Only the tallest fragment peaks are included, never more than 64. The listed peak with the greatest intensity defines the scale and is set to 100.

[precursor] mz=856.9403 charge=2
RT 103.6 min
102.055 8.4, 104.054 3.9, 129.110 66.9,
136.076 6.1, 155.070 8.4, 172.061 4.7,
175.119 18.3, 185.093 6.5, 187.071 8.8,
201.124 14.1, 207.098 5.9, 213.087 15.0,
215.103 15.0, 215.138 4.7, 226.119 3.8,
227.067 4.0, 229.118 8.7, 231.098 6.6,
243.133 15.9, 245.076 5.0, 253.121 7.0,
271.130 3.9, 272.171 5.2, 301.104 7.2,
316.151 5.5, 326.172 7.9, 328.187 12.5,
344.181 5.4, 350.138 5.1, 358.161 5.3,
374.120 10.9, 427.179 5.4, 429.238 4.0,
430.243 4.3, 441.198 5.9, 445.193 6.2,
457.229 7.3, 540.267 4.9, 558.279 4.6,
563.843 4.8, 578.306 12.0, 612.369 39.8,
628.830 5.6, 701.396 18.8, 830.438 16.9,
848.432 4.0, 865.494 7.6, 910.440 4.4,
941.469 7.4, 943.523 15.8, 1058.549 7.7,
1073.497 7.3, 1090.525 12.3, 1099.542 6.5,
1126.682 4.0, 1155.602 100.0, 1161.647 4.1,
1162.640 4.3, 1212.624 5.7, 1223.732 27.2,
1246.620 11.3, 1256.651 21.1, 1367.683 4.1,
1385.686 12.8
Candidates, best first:
- VDIETPN[Deamidated]LEGTLTGPR [0.99]
PTMs: deamidation on N7; Molecular formula: C73H121N19O28; Calculated mass: 1711.8628 Da; Explained intensity: 56%; Protein match: Neuroblast differentiation-associated protein AHNAK (AHNAK, Q09666); Protein's organism: Homo sapiens; Stretches of unproven order: V1-D2, G10-L12, T13-G14
Peak labels:
  102.055 imm(E)
  175.119 y1
  185.093 internal PN[Deamidated]-CO
  187.071 internal EG
  201.124 internal DI-CO
  213.087 internal PN[Deamidated]
  215.103 b2
  215.138 internal TL
  229.118 internal DI
  231.098 internal ET
  243.133 internal IE
  272.171 y2
  326.172 internal PN[Deamidated]L
  328.187 b3
  344.181 internal IET
  358.161 internal DIE
  429.238 a4
  430.243 y4
  457.229 b4
  540.267 b5-H2O
  558.279 b5
  578.306 y11 2+
  628.830 y12 2+
  701.396 y7
  830.438 y8
  848.432 prec-NH3 2+
  943.523 y9
  1058.549 y10
  1155.602 y11
  1256.651 y12
  1385.686 y13

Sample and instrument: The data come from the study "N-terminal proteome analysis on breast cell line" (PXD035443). Sample organism: Homo sapiens. Sample conditions: material: cells; extract: N-terminal peptide enrichment; fraction: high-pH reversed-phase fraction 04. Proteolytic enzyme: trypsin. Instrument: Q Exactive; fragmentation: HCD.